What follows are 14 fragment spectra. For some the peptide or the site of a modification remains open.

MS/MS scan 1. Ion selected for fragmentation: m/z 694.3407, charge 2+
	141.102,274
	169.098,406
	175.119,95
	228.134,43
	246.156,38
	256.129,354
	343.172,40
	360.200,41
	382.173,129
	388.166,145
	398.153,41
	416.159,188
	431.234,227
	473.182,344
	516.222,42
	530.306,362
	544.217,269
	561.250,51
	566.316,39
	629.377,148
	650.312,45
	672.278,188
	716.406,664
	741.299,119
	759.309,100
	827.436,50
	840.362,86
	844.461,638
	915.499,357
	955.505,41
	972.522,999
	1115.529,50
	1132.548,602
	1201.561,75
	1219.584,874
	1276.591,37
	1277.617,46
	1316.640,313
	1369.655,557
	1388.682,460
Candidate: APSGAC[Carbamidomethyl]LNQTAAAR
Reliability: very weak, 30%
Alternative assignments: ASPGC[Carbamidomethyl]ALNQTAAAR (very weak, 25%); ASPGAC[Carbamidomethyl]LNQTAAAR (very weak, 15%)
Assignments under the best match: 141.102: a2 | 169.098: b2 | 175.119: y1 | 228.134: a3 | 246.156: y2 | 256.129: b3 | 388.166: internal-C[Carbamidomethyl]LN | 473.182: internal-PSGAC[Carbamidomethyl] | 516.222: a6 | 544.217: b6 | 650.312: y13-NH3^2+ | 827.436: y8-NH3 | 844.461: y8 | 1115.529: y11-NH3 | 1132.548: y11 | 1201.561: y12-H2O | 1219.584: y12 | 1316.640: y13

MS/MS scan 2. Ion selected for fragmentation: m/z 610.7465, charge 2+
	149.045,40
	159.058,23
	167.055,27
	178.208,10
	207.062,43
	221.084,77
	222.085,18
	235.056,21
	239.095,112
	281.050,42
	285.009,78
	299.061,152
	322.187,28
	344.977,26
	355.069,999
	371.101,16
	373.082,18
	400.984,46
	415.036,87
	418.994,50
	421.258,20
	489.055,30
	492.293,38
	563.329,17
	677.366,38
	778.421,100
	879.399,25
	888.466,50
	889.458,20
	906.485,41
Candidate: none found

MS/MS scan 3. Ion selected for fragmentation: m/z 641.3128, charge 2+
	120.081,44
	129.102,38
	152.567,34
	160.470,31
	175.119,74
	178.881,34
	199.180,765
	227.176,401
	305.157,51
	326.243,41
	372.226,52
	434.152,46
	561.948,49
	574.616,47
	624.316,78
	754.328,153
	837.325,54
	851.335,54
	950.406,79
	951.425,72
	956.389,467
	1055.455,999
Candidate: unknown

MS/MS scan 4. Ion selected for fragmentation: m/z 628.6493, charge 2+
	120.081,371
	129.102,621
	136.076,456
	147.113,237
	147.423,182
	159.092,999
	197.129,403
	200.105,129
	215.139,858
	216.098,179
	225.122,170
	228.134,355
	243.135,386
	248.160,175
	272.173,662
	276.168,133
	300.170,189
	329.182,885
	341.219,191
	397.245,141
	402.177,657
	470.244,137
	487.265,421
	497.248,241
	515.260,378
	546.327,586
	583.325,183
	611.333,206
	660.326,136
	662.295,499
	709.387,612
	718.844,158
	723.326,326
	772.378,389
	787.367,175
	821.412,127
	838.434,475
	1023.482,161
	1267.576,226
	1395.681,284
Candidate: none found

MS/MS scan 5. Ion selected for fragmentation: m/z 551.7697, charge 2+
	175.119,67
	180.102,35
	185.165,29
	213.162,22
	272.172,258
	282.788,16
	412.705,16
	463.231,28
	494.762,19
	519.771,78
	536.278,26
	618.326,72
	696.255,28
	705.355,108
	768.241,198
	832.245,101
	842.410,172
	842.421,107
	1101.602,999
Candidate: LM[Oxidation]HSDLTNR
Reliability: strong, 90%
Assignments: 175.119: y1 | 412.705: y7-H2O^2+ | 519.771: precursor-CH4SO^2+ | 618.326: y5 | 705.355: y6 | 842.410: y7

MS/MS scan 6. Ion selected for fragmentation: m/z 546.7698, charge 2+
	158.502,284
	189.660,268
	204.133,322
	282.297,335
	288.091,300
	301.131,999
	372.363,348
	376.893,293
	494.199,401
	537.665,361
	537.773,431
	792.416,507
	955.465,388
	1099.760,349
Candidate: WNDTTISQK
Reliability: very weak, 25%
Assignments: 301.131: b2 | 537.773: precursor-H2O^2+ | 792.416: y7

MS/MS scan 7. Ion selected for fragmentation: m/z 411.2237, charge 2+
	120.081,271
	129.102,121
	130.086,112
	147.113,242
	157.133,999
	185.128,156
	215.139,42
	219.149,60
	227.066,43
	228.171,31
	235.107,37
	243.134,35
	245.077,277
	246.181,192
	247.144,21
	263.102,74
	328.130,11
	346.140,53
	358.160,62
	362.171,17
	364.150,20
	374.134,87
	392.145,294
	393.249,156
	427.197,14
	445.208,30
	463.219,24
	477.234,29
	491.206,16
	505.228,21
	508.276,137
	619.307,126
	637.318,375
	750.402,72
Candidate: ALEDFVK
Reliability: strong, 95%
Assignments: 120.081: F immonium | 129.102: y1-H2O | 130.086: y1-NH3 | 147.113: y1 | 157.133: a2 | 185.128: b2 | 215.139: internal-LE-CO | 219.149: internal-FV-CO | 227.066: internal-ED-H2O | 228.171: y2-H2O | 235.107: internal-DF-CO | 243.134: internal-LE | 245.077: internal-ED | 246.181: y2 | 247.144: internal-FV | 263.102: internal-DF | 358.160: internal-LED | 362.171: internal-DFV | 374.134: internal-EDF-H2O | 392.145: internal-EDF | 393.249: y3 | 505.228: internal-LEDF | 508.276: y4 | 619.307: y5-H2O | 637.318: y5 | 750.402: y6

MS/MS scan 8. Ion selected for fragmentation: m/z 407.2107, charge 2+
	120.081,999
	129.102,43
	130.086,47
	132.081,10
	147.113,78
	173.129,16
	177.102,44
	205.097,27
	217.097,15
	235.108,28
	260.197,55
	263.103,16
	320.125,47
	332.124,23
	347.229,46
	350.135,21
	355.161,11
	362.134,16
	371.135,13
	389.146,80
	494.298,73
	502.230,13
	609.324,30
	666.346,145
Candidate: FGDFSIK
Reliability: strong, 95%
Assignments: 120.081: F immonium | 129.102: y1-H2O | 130.086: y1-NH3 | 147.113: y1 | 177.102: a2 | 205.097: b2 | 217.097: internal-FS-H2O | 235.108: internal-FS | 260.197: y2 | 263.103: internal-DF | 320.125: b3 | 332.124: internal-DFS-H2O | 347.229: y3 | 350.135: internal-DFS | 494.298: y4 | 609.324: y5 | 666.346: y6

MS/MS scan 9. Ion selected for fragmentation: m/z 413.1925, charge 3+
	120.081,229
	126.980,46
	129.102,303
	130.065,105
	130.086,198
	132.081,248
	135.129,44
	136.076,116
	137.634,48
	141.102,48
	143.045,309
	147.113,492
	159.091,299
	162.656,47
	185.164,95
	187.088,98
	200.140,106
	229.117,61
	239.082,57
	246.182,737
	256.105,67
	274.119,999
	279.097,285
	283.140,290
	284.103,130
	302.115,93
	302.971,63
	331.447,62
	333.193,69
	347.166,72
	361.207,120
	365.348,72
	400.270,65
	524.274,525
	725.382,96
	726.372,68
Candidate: unidentified

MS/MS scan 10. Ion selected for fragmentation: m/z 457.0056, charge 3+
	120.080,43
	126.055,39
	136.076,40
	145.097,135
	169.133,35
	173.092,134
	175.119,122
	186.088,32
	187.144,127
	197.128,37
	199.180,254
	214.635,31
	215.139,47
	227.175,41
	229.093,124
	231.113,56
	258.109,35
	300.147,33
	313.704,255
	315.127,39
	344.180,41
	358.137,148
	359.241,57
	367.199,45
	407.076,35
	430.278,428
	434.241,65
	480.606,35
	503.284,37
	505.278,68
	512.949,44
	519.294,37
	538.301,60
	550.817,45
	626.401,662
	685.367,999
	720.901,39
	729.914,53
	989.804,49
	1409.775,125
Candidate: no confident match

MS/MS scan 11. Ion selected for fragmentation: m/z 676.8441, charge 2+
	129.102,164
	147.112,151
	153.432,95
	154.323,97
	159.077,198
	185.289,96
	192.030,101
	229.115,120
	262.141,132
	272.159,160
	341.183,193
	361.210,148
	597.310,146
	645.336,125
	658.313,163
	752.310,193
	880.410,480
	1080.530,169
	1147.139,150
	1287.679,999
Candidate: none found

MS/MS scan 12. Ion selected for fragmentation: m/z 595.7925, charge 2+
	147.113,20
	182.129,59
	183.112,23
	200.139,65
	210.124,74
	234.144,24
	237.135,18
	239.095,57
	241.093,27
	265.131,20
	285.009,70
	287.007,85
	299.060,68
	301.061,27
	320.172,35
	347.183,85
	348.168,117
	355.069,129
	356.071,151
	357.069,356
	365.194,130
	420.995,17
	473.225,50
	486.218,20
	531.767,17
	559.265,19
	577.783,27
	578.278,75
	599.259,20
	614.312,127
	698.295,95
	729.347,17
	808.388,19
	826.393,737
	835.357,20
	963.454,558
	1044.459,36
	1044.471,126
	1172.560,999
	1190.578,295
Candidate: INHNSDLYSK
Reliability: weak, 45%
Assignments: 147.113: y1 | 200.139: a2 | 210.124: b2-H2O | 234.144: y2 | 347.183: b3-H2O | 348.168: b3-NH3 | 365.194: b3 | 473.225: y8-H2O^2+ | 808.388: y7-H2O | 826.393: y7 | 963.454: y8 | 1044.471: b9 | 1190.578: precursor

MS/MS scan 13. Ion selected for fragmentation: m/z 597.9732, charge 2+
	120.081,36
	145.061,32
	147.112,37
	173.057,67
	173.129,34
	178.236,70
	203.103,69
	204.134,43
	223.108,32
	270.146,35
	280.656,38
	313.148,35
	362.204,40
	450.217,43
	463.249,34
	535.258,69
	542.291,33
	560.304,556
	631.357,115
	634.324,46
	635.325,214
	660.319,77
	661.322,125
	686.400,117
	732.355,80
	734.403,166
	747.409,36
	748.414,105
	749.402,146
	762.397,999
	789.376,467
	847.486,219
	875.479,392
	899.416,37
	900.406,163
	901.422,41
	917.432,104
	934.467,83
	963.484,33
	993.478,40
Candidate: no peptide assigned

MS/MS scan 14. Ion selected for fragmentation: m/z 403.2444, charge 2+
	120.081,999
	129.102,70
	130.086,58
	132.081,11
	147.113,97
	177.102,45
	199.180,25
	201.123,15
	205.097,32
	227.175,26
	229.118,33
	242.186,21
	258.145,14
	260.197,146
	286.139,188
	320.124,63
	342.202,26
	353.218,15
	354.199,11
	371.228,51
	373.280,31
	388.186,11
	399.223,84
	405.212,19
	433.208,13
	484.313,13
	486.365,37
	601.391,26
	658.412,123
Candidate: FGDLILK
Reliability: strong, 95%
Assignments: 120.081: F immonium | 129.102: y1-H2O | 130.086: y1-NH3 | 147.113: y1 | 177.102: a2 | 199.180: internal-LI-CO | 201.123: internal-DL-CO | 205.097: b2 | 227.175: internal-LI | 229.118: internal-DL | 242.186: y2-H2O | 260.197: y2 | 286.139: internal-GDL | 320.124: b3 | 342.202: internal-DLI | 373.280: y3 | 399.223: internal-GDLI | 405.212: a4 | 433.208: b4 | 486.365: y4 | 601.391: y5 | 658.412: y6

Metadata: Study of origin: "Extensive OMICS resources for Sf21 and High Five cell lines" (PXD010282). The study's record names Spodoptera frugiperda and Trichoplusia ni. Protease for the digest: trypsin. Charge deconvolution was applied to those fragments whose charge was readable.